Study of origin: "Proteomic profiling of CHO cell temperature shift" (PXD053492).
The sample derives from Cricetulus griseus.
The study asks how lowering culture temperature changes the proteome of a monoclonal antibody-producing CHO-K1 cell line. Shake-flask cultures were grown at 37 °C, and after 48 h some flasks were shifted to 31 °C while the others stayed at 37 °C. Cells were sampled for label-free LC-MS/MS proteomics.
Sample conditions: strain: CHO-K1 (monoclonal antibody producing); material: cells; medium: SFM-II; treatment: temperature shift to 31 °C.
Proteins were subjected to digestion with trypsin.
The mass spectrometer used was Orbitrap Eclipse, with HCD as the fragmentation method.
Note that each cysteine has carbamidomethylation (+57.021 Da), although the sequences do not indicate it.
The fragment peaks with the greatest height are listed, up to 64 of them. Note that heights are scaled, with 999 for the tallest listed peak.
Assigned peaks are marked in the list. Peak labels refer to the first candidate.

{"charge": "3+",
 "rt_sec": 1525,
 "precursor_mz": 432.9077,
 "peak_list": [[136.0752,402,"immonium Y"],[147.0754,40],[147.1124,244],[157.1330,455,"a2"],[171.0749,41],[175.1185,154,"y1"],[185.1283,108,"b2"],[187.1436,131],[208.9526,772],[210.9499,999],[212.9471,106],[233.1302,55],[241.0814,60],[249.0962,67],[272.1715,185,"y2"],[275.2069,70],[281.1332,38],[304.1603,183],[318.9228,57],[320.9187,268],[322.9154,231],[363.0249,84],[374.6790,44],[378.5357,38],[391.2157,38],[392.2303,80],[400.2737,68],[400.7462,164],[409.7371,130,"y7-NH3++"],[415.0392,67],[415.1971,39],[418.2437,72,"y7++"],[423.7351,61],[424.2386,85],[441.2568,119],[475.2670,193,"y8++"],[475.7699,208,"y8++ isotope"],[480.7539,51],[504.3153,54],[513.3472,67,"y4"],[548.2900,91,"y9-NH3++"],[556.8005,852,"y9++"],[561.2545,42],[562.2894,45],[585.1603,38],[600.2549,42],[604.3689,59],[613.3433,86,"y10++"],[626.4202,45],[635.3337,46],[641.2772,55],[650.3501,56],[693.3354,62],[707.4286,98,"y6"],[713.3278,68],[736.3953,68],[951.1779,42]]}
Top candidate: ALYNQGHIKPR
Match probability: 99%
Modifications: none | Monoisotopic mass: 1295.7099 Da | Share of listed intensity explained: 38% | Backbone bonds with an ion: 8 of 10 | Precursor neutral mass: 1295.701 Da